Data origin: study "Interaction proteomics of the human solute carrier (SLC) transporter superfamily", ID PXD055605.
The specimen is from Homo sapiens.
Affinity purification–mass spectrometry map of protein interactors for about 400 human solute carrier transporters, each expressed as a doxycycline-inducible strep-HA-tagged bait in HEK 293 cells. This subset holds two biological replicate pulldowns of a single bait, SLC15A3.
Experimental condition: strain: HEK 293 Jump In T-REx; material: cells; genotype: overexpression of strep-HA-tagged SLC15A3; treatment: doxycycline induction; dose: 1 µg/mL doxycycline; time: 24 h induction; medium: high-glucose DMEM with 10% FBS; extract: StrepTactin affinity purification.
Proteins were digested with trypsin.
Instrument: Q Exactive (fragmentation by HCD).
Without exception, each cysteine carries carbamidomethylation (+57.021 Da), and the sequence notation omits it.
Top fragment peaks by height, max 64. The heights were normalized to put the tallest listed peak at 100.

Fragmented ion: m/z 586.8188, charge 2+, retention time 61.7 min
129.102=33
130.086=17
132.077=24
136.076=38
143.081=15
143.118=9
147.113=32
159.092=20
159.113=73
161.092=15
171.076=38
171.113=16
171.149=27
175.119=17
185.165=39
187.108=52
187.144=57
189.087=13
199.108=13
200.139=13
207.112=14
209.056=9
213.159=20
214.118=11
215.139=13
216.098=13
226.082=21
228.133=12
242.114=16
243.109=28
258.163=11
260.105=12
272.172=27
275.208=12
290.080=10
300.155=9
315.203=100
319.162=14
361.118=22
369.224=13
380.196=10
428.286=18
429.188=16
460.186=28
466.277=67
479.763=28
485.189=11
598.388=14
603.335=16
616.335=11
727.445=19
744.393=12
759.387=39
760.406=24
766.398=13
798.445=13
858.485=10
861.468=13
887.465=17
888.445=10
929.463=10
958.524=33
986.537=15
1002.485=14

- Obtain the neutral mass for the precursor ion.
  Multiplying (m/z − 1.00728) by 2 gives a neutral mass of 1171.623 Da.

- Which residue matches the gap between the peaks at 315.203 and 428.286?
  Spacing 113.083 -> leucine or isoleucine (L/I), residue mass 113.084.

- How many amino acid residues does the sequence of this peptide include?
  11 residues long.

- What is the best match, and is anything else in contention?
  - SVVCEAVIPAK | 0.99

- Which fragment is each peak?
  129.102 -> y_1-H2O | 130.086 -> y_1-NH3 | 147.113 -> y_1 | 159.113 -> a_2 | 187.108 -> b_2 | 200.139 -> y_2-H2O | 300.155 -> internal-EAV | 315.203 -> y_3 | 361.118 -> internal-CEA | 428.286 -> y_4 | 460.186 -> internal-VCEA | 598.388 -> y_6 | 887.465 -> y_8 | 986.537 -> y_9
Likely co-fragmented peptide: STAYEDYYYHPPPR, charge 3, m/z 586.93; its peaks: 175.119 -> y_1 | 189.087 -> b_2 | 272.172 -> y_2 | 369.224 -> y_3 | 466.277 -> y_4 | 603.335 -> y_5 | 766.398 -> y_6 | 929.463 -> y_7